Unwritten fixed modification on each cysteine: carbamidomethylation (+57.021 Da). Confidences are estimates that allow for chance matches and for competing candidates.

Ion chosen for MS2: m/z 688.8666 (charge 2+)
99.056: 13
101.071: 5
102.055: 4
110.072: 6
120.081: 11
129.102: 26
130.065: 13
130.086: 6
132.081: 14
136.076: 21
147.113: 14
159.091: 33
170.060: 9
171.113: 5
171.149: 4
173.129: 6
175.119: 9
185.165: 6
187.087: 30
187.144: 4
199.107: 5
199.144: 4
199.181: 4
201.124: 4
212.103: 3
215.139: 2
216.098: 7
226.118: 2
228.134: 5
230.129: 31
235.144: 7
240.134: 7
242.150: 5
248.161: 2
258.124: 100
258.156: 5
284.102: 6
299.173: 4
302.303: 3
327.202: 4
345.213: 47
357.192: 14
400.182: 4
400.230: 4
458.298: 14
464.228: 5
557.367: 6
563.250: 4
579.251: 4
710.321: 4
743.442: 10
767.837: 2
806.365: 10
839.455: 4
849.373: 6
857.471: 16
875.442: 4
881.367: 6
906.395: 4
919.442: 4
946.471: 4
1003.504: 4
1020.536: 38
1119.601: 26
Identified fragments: y1+ at 147.11, y2+ at 248.16, y3+ at 345.21, y4+ at 458.30, y5+ at 557.37, y8+ at 857.47, y9+ at 1020.54, y10+ at 1119.60, b2+ at 258.12, b3+ at 357.19, y1-H2O+ at 129.10, y1-NH3+ at 130.09, y3-H2O+ at 327.20, y8-H2O+ at 839.46, y9-NH3+ at 1003.50, a2+ at 230.13, internal PT-CO at 171.11, internal PT at 199.11, internal NGEV at 400.18, immonium E at 102.06, immonium Y at 136.08, immonium W at 159.09
Peptide call: AWVYNGEVLPTK
Estimated probability: 0.99
Theoretical neutral mass: 1375.7136 Da
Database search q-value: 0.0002
Precursor neutral mass: 1375.719 Da
Order taken from the database: A1-W2, N5-E7

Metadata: Proteolysis was carried out with trypsin.